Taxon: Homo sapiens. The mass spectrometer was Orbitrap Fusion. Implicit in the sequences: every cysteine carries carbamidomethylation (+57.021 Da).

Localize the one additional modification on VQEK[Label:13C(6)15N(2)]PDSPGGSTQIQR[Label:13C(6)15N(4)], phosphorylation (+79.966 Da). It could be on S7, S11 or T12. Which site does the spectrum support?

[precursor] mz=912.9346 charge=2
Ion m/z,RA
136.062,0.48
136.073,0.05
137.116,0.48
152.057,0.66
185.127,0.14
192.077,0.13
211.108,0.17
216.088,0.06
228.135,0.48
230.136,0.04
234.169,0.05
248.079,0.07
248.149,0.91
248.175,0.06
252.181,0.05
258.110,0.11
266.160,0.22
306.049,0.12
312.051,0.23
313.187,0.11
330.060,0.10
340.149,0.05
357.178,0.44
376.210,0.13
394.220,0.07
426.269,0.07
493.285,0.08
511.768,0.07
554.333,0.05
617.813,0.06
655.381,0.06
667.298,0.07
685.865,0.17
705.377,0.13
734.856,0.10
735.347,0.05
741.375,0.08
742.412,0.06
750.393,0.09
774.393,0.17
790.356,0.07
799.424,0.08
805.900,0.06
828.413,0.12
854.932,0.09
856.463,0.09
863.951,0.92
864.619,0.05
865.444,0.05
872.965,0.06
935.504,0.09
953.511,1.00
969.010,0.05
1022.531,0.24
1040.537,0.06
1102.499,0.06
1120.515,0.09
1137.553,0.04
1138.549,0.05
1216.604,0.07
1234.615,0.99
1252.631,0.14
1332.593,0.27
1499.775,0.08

For y7 at 799.424, y8 at 856.463 and y9 at 953.511, S7 gives a match and placement on S11 gives none. y7 at 799.424, y8 at 856.463 and y9 at 953.511: consistent with S7, not with T12. The modification is located at S7, i.e. VQEK[Label:13C(6)15N(2)]PDS[Phospho]PGGSTQIQR[Label:13C(6)15N(4)].

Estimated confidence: 0.99
Fragment assignments: y1 at 185.127, y2 at 313.187, y3 at 426.269, y4 at 554.333, y5 at 655.381, y6 at 742.412, y7 at 799.424, y8 at 856.463, y9 at 953.511, y10 at 1120.515, y12 at 1332.593, y13 2+ at 734.856, b2 at 228.135, b3 at 357.178, b4 at 493.285, b6 at 705.377, y9-H2O at 935.504, y10-H3PO4 at 1022.531, y10-H2O at 1102.499, y10-H3PO4 2+ at 511.768, y11-H3PO4 at 1137.553, y12-H3PO4 at 1234.615, y12-H3PO4 2+ at 617.813, y13-H3PO4 2+ at 685.865, y14-H3PO4 at 1499.775, y14-H3PO4 2+ at 750.393, y14-H2O 2+ at 790.356, b2-NH3 at 211.108, b3-NH3 at 340.149, b7-H3PO4 at 774.393, p-H3PO4 2+ at 863.951, internal K[Label:13C(6)15N(2)]P at 234.169, internal EK[Label:13C(6)15N(2)]-H2O at 248.149, internal QE at 258.110, internal EK[Label:13C(6)15N(2)] at 266.160, internal QEK[Label:13C(6)15N(2)]-H2O at 376.210, internal QEK[Label:13C(6)15N(2)] at 394.220, y13 2+ isotope at 735.347, y11-H3PO4 isotope at 1138.549